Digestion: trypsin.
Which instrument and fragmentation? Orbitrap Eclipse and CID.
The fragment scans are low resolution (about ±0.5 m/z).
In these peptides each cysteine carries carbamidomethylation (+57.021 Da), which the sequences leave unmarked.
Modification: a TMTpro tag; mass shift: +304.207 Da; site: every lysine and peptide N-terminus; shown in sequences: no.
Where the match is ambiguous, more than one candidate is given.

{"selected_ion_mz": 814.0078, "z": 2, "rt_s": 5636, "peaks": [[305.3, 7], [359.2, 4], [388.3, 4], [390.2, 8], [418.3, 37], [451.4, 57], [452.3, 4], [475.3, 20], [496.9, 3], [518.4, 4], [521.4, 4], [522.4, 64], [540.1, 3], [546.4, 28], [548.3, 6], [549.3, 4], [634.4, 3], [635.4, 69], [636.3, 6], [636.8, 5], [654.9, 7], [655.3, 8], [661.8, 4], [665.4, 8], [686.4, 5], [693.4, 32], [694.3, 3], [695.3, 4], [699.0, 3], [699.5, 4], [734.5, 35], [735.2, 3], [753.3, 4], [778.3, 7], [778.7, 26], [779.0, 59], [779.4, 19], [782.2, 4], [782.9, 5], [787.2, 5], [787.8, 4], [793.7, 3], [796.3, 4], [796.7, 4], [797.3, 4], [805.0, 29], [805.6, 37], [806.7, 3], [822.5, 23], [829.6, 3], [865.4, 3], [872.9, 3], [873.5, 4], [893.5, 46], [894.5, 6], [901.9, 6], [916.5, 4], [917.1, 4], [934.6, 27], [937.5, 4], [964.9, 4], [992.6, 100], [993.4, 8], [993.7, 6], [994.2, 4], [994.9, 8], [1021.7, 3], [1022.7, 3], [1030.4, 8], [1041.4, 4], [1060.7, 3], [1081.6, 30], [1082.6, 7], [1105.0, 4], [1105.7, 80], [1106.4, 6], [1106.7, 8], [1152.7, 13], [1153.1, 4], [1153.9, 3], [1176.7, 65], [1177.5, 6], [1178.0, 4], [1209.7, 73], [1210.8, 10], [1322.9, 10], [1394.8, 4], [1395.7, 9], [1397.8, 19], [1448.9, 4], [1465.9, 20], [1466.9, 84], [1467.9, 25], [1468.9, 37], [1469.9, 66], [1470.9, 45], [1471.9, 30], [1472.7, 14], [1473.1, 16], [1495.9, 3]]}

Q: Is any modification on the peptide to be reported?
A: Nope.

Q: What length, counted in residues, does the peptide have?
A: 10 amino acid residues.

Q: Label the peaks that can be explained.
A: y1 +K 451.4, y2 +A 522.4, y3 +L 635.4, y4 +V 734.5, y5 +A 805.6, y6 +E 934.6, y7 +F 1081.6, y8 +A 1152.7, y9 +G 1209.7, b1 +L 418.3, b2 +G 475.3, b3 +A 546.4, b4 +F 693.4, b5 +E 822.5, b6 +A 893.5, b7 +V 992.6, b8 +L 1105.7, b9 +A 1176.7, y6-H2O 916.5, a1 390.2, a3 518.4, a4 665.4, precursor-H2O 2+ 805.0, y1 isotope 452.3, y3 isotope 636.3, b4 isotope 694.3, y5 isotope 806.7, b6 isotope 894.5, b7 isotope 993.4, y7 isotope 1082.6, b9 isotope 1177.5, y9 isotope 1210.8

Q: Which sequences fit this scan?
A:
1. LGAFEAVLAK	99%

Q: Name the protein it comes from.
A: Cell division initiation protein (KY5_5750, A0A291QGS6), residues 183 to 192.

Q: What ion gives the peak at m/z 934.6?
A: Ion y6 is the peak at m/z 934.6: the last 6 residues (EAVLAK), charge 1+.

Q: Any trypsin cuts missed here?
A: The peptide contains none.

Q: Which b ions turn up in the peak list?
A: b1, b2, b3, b4, b5, b6, b7, b8 and b9.